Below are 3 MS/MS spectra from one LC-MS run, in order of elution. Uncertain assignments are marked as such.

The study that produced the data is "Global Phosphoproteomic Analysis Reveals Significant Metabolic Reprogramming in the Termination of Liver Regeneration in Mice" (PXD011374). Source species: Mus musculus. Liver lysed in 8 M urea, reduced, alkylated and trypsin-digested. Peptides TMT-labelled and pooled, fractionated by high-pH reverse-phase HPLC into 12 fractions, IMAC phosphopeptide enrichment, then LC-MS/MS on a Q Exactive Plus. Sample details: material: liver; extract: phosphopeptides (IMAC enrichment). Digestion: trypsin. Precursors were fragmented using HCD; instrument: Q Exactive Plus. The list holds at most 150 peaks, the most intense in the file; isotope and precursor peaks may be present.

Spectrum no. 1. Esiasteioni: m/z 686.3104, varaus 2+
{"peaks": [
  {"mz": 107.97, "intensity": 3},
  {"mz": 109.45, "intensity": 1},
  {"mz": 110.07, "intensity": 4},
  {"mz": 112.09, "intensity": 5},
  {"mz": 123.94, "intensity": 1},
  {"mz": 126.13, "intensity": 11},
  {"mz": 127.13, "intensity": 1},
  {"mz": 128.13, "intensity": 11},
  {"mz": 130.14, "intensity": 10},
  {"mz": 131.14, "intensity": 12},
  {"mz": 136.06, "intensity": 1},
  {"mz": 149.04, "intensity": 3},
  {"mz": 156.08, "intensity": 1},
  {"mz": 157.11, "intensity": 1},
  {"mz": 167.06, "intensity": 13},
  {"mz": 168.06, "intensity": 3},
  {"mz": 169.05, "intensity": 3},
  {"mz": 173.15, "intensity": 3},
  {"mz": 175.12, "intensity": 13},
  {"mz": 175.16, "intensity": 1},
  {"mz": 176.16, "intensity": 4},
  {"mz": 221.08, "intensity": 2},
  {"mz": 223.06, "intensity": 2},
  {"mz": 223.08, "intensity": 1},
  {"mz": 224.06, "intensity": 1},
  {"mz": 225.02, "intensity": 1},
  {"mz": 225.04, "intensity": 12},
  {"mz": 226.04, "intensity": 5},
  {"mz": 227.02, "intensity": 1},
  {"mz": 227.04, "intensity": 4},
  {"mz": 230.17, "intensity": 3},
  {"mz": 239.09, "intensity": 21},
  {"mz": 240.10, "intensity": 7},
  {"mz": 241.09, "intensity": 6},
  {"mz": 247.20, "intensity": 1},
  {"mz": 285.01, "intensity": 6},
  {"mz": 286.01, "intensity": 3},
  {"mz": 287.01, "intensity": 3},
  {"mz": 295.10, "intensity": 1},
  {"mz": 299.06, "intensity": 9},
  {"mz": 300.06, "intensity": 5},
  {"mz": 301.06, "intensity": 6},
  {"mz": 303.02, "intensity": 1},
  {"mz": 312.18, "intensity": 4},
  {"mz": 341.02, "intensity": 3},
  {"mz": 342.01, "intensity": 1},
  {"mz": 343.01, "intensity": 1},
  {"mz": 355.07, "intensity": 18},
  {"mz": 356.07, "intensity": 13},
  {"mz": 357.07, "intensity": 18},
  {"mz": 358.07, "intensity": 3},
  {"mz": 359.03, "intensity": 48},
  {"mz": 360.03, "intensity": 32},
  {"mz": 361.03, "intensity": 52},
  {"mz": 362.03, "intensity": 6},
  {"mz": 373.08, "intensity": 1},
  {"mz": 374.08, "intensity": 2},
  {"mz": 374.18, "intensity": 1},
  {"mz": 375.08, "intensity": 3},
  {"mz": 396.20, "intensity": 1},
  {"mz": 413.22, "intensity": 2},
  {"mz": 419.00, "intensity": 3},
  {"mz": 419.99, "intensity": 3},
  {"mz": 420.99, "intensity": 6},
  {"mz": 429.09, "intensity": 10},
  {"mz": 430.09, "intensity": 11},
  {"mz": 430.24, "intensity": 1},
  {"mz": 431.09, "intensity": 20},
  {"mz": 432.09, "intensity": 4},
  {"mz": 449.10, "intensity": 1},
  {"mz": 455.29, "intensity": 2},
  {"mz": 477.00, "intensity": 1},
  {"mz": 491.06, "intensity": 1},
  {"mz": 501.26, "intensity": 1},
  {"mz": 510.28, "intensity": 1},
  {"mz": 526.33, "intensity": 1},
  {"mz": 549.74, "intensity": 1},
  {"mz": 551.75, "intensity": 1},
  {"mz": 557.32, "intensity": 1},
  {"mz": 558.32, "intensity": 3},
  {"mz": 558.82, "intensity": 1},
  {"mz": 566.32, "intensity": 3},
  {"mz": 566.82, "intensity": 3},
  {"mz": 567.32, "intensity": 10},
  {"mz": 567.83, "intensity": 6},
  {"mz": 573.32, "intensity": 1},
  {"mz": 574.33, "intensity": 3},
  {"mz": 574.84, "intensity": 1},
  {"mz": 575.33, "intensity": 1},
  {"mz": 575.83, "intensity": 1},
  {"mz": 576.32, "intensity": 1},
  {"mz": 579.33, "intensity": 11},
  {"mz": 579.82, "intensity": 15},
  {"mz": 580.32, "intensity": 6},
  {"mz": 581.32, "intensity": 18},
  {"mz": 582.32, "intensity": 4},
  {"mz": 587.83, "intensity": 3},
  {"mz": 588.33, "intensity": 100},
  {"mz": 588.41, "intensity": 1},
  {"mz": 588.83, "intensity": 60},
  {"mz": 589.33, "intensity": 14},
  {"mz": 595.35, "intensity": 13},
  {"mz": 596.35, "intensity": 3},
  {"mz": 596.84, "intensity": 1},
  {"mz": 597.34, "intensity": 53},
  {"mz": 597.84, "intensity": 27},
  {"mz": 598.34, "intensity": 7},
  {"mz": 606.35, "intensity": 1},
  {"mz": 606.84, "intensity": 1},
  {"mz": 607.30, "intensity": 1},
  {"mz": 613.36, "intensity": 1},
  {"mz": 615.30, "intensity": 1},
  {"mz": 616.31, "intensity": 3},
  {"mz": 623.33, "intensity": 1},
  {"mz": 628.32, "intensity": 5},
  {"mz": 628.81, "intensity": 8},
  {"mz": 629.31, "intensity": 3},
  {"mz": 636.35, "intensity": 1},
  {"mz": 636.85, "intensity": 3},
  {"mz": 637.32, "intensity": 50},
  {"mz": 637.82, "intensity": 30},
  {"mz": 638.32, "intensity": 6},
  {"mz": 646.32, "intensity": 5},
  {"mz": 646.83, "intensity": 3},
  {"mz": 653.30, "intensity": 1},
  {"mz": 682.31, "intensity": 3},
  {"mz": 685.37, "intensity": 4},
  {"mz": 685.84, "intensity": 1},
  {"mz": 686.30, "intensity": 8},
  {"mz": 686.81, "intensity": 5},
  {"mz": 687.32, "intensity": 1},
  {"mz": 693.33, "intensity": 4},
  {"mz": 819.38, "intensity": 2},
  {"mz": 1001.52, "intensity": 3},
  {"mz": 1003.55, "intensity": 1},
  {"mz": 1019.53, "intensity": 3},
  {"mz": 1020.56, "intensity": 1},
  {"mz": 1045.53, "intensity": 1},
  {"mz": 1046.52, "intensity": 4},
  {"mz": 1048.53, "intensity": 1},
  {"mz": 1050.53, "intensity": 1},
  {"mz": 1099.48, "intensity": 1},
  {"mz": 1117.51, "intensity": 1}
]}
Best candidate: no confident match
Precursor neutral mass: 1370.606 Da

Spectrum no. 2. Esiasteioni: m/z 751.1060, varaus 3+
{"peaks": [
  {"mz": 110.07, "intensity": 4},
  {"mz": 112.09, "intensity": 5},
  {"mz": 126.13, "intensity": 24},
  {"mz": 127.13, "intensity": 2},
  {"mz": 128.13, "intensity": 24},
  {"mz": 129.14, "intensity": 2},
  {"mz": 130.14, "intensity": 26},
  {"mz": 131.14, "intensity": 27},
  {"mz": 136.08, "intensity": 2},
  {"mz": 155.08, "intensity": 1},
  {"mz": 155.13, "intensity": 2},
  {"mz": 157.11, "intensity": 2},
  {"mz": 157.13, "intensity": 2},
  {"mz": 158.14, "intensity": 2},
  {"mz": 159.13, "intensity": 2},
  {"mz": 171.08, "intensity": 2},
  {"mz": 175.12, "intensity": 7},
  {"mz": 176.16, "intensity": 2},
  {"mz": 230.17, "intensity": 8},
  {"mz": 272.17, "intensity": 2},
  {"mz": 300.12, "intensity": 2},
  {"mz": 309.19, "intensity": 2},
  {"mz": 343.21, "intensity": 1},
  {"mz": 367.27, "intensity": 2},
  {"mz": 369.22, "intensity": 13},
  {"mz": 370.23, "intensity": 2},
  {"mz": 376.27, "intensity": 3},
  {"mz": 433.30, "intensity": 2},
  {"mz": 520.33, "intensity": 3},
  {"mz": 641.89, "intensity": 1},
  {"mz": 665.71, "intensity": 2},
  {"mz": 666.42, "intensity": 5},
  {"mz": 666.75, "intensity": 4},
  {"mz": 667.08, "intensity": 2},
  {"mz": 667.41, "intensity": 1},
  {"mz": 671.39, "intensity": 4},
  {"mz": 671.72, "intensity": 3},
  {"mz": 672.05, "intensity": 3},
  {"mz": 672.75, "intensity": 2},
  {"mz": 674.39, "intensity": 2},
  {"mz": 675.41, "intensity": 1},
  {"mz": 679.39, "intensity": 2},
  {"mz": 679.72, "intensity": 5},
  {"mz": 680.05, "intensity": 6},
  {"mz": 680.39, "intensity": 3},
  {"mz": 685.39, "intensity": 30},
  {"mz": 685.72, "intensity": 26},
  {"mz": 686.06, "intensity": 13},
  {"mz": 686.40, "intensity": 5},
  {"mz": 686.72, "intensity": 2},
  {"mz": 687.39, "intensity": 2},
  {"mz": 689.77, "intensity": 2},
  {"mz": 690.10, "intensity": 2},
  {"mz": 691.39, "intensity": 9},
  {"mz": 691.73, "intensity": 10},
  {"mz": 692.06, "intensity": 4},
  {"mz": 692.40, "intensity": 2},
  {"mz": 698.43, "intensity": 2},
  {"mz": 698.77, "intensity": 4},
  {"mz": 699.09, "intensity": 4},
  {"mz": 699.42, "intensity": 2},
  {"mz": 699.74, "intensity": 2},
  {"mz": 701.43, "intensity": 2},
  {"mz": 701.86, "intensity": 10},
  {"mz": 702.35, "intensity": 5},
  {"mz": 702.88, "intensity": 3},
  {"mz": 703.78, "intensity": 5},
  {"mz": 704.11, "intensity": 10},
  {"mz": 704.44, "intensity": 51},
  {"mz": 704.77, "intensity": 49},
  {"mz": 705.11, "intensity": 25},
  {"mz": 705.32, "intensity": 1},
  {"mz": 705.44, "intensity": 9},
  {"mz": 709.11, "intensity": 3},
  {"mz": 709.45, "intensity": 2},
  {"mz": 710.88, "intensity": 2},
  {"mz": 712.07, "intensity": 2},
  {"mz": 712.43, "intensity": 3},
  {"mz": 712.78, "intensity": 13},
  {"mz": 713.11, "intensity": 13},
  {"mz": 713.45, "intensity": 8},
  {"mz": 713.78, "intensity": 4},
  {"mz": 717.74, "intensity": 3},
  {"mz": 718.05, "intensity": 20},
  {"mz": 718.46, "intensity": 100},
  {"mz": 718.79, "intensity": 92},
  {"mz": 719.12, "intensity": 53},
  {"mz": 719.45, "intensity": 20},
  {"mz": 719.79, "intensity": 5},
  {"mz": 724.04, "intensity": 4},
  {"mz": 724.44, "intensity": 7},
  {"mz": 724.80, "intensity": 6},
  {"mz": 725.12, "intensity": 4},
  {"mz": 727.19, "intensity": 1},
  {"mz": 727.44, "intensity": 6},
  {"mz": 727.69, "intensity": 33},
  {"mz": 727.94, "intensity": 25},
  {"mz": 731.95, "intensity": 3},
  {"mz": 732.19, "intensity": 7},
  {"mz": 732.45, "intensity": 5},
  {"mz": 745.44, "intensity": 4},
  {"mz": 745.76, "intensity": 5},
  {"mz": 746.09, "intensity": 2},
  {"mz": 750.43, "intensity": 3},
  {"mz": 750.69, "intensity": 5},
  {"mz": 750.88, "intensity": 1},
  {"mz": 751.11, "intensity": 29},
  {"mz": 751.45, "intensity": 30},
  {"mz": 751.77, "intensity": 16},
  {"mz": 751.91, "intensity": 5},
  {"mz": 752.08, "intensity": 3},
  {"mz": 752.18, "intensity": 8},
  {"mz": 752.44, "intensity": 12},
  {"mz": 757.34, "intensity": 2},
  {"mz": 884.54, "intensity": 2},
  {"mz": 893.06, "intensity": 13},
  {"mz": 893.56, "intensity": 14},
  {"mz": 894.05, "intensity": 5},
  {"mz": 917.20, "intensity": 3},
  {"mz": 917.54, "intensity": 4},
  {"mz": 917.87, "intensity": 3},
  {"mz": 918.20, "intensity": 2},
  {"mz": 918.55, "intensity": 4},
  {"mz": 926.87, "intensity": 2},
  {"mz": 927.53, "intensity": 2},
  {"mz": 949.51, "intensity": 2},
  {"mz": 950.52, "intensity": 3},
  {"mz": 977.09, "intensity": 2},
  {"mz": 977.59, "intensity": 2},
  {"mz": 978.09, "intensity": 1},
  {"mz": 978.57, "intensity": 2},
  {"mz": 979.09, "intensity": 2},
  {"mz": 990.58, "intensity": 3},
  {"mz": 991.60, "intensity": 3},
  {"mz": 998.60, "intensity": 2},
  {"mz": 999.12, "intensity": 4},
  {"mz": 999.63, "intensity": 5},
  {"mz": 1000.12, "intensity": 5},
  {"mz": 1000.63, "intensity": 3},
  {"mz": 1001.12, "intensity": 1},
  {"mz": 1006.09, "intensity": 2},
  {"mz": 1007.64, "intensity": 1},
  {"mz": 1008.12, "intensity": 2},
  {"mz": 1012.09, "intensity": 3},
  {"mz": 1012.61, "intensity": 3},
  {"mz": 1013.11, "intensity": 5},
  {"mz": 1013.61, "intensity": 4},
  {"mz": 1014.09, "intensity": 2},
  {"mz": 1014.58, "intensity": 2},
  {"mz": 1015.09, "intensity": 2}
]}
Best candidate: unidentified
Precursor neutral mass: 2250.296 Da

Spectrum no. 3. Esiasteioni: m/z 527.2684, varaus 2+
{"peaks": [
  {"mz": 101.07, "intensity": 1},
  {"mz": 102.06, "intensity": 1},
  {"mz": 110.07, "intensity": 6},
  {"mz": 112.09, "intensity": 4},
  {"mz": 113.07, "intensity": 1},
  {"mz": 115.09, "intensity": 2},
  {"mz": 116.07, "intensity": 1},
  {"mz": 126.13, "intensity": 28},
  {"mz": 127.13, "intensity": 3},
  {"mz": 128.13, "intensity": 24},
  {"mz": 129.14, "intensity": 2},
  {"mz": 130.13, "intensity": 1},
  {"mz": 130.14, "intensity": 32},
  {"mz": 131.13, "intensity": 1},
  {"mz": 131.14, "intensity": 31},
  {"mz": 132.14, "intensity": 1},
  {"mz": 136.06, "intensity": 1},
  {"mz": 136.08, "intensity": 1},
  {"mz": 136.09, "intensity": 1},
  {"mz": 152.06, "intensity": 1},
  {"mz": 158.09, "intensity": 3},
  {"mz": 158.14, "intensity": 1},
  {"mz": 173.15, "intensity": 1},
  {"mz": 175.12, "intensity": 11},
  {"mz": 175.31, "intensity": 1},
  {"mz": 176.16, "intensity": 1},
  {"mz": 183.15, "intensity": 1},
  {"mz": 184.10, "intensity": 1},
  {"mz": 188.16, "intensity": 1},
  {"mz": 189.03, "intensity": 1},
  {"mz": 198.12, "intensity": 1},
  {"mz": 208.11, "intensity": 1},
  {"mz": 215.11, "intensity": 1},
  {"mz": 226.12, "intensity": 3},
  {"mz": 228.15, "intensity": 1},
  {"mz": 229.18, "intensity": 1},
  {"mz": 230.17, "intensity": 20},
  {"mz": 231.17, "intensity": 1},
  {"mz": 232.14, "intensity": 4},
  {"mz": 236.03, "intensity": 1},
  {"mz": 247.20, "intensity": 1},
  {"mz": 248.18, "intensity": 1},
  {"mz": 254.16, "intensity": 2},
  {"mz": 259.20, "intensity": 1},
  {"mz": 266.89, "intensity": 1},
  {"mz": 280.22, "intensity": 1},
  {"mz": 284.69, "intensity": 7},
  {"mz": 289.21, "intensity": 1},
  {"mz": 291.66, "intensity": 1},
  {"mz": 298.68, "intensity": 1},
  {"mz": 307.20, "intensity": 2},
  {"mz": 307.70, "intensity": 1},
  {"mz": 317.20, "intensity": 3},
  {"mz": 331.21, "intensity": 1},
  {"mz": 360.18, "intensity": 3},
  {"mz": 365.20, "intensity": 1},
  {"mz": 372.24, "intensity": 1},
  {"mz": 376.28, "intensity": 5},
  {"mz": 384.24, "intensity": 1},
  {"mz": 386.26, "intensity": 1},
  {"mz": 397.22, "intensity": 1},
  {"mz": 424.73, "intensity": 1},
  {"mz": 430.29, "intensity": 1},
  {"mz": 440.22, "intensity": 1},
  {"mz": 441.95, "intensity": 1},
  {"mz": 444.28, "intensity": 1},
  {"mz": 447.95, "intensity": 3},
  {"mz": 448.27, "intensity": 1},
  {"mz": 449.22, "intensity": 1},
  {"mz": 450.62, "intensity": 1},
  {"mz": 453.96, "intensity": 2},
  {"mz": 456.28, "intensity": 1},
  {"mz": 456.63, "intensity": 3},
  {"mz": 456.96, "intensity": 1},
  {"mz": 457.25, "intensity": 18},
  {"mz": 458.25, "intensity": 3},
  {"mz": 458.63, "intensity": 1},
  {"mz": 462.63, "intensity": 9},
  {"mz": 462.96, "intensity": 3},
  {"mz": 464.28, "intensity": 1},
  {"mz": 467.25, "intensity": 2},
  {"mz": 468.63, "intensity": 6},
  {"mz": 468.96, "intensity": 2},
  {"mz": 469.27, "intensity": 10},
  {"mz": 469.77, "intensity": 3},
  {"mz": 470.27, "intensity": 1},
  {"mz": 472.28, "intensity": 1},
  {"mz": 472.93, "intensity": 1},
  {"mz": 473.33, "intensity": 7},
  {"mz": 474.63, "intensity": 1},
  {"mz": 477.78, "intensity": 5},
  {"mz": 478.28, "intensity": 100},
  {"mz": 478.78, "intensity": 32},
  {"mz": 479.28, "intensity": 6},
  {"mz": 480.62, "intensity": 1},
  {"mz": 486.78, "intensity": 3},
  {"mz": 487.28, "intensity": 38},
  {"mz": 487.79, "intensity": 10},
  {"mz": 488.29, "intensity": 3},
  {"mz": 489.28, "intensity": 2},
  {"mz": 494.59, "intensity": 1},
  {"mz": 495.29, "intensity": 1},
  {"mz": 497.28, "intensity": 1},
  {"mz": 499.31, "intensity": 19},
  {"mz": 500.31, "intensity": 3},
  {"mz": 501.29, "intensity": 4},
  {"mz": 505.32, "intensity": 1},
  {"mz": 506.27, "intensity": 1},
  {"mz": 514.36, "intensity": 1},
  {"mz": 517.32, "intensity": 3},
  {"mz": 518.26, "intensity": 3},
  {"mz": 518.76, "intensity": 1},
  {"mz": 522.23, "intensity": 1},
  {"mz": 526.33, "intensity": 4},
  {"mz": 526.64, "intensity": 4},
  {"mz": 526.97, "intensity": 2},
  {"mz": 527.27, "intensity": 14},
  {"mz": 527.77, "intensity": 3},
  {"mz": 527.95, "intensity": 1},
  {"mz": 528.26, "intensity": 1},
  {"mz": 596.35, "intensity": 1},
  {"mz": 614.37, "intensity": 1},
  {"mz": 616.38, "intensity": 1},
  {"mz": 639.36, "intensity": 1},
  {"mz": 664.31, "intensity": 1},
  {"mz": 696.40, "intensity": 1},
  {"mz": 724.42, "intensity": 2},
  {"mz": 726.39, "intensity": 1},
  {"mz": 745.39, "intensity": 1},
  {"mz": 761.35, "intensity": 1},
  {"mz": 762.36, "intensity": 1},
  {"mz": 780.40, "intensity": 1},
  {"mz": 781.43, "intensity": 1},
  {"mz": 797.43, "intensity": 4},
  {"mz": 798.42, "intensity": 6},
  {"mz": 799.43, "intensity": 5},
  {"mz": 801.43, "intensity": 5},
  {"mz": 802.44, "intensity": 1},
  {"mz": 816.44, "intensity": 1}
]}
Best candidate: [+229.1629]-SLS[+79.9663]PQGR
Reliability: 50%
Precursor neutral mass: 1052.522 Da
Fragment ions:
y_1 +R	175.12
y_2 +G	232.14
y_4 +PQ	457.25
b_1 +[+229.1629]-S	317.20
b_2 +L	430.29
y_1-NH3	158.09
y_2-NH3	215.11
y_4-NH3	440.22
y_6-H3PO4	639.36
b_3-H3PO4	499.31
b_4-H3PO4	596.35
b_5-H3PO4	724.42
b_6-H3PO4	781.43
a_1	289.21
precursor-H3PO4^2	478.28
precursor-H2O^2	518.26
precursor^2	527.27
internal-PQ-CO	198.12
internal-PQ	226.12
imm(Q)	101.07
imm(R-NH3)	112.09
whole tag	230.17
reporter ion	126.13
reporter ion	127.13
reporter ion	128.13
reporter ion	129.14
reporter ion	130.13
reporter ion	130.14
reporter ion	131.14
reporter ion iso1	132.14
whole tag iso1	231.17
y_4 iso1	458.25
precursor-H3PO4^2 iso1	478.78
precursor-H3PO4^2 iso2	479.28
b_3-H3PO4 iso1	500.31